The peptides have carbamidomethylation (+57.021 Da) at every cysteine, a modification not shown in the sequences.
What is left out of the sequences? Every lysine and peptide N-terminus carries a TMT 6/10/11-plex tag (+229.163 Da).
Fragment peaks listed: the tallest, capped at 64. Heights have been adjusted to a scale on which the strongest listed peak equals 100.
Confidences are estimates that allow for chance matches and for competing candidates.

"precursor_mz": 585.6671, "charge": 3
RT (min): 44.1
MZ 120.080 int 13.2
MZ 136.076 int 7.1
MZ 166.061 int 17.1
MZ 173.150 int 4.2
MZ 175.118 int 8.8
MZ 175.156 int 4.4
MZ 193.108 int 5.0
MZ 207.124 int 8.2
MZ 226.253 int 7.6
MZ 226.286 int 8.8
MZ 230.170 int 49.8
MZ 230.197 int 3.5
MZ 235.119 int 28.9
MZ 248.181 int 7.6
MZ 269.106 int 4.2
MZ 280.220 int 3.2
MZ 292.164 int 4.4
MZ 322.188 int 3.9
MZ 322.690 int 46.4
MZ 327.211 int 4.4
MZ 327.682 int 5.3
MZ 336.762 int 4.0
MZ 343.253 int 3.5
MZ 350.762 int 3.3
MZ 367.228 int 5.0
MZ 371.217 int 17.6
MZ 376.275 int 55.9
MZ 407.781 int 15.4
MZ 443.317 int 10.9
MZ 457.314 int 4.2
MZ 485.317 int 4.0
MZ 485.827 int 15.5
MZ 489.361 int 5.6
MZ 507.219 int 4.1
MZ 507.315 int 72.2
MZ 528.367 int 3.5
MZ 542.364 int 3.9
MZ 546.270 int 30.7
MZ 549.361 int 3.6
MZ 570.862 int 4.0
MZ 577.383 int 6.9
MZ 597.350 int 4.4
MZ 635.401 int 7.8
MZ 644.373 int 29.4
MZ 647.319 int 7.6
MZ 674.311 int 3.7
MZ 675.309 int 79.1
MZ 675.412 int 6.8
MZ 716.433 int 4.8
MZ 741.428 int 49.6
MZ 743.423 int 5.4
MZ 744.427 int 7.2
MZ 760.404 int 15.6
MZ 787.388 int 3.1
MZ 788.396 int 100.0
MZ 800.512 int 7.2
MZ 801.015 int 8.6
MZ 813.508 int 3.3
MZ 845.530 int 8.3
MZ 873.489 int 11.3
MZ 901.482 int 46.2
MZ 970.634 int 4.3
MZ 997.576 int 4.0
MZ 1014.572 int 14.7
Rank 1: SNDELLLPHMK (confidence 0.99)
Elemental formula: C72[13C]8H133N17[15N]2O22S
Precursor mass error: -0.4 ppm
Bond coverage: 8 of 10
Species: Homo sapiens
Marked peaks:
207.124: PH-CO internal
230.170: cleaved tag
235.119: PH internal
269.106: HM internal
322.690: y3(2+)
371.217: y4(2+)
376.275: y1
507.315: y2
546.270: b3
644.373: y3
647.319: a4
675.309: b4
741.428: y4
760.404: a5
788.396: b5
873.489: a6
901.482: b6
1014.572: b7

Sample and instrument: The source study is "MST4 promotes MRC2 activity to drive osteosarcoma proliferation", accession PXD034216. Sample from Homo sapiens. Conditions of this sample: strain: SaOS-2; material: osteosarcoma cells; tmt mix: MST4 overexpression and empty vector control, three replicates each. The peptides come from proteins digested with trypsin. Acquired on Orbitrap Fusion with HCD.